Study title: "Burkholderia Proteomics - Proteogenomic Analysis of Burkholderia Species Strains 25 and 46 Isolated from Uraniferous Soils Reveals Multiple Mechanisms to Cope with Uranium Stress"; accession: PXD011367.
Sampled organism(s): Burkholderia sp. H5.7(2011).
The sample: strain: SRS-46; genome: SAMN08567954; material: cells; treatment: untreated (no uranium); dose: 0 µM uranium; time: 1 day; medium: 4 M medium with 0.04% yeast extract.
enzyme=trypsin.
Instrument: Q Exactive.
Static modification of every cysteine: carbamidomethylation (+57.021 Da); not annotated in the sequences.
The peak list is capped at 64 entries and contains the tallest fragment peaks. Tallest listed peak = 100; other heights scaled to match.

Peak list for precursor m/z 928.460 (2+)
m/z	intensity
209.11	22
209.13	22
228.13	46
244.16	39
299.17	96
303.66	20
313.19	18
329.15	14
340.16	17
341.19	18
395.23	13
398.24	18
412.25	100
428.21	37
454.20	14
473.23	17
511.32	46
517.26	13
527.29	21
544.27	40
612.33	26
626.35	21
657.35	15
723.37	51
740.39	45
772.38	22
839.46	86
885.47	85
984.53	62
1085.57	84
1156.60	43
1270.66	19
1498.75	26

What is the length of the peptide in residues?
Residue count: 20.

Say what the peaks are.
244.16: y2+
340.16: b5-H2O+
341.19: y3-NH3+
454.20: b7-H2O+
473.23: y4+
544.27: y5+
657.35: y6+
772.38: y7+
885.47: y8+
984.53: y9+
1085.57: y10+
1156.60: y11+
1270.66: y12+
1498.75: y15+

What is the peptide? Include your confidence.
AGAGTGGNNATVLDIADNPK (99%)